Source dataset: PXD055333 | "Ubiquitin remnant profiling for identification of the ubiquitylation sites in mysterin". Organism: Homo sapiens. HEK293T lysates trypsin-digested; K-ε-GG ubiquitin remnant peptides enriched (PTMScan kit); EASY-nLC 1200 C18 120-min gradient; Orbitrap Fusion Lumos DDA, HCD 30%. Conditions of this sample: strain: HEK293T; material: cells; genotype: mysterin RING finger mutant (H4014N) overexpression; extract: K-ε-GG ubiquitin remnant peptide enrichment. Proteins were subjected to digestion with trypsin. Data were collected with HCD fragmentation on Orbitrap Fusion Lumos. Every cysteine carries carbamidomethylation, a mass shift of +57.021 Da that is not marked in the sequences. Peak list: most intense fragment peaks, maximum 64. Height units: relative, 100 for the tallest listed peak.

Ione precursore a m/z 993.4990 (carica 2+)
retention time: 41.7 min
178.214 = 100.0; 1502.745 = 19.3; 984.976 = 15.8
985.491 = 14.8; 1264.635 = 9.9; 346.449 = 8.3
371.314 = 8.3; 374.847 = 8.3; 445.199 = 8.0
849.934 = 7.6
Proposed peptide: NQQITHANNTVSNFK(gg)R [0.60]
Precursor neutral mass: 1984.983 Da
Ion assignments: {"984.976": "parent-NH3++", "1264.635": "y10+", "1502.745": "y12+"}